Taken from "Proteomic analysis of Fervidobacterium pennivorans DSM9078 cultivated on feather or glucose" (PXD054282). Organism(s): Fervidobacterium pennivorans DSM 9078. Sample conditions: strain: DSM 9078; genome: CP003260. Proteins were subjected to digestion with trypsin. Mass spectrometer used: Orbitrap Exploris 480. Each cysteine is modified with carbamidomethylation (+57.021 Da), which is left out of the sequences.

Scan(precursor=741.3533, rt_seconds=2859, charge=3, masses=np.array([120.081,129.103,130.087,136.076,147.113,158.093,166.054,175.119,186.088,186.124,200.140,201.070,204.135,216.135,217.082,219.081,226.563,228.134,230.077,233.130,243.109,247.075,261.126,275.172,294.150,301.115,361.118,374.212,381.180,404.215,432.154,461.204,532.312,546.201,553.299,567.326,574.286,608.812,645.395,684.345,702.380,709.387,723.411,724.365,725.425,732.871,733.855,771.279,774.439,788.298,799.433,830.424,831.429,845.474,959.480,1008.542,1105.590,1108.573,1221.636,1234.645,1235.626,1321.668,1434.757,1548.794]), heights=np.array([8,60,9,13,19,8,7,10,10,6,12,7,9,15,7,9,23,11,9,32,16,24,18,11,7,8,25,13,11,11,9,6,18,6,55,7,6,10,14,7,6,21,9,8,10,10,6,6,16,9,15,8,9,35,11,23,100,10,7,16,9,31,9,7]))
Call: MDNANQNLSEPYAELKEGAK
Chance of being right: 99%
Modifications: none
Mass error: +2.7 ppm
Explained intensity: 73%
Protein: Sugar phosphatase of HAD superfamily (Ferpe_0294, H9UA92)
Precursor neutral mass: 2221.038 Da
Peaks accounted for: y1 (147.113), y3 (275.172), y4 (404.215), y5 (532.312), y6 (645.395), y7 (774.439), y8 (845.474), y9 (1008.542), y10 (1105.590), y10²⁺ (553.299), y11 (1234.645), y12 (1321.668), y13 (1434.757), y14 (1548.794), b2 (247.075), b3 (361.118), b4 (432.154), b5 (546.201), b7 (788.298), y1-H2O (129.103), y1-NH3 (130.087), y2-H2O (200.140), y11-H2O²⁺ (608.812), y15-NH3²⁺ (830.424), b7-NH3 (771.279), a2 (219.081), int. NA-CO (158.093), int. NA (186.088), int. SE (217.082), int. NL (228.134), int. DN (230.077), int. PY-CO (233.130), int. NQ (243.109), int. PY (261.126), int. DNA (301.115), int. EPYA (461.204), int. PYAEL (574.286), int. PYAELK (702.380), imm(Y) (136.076)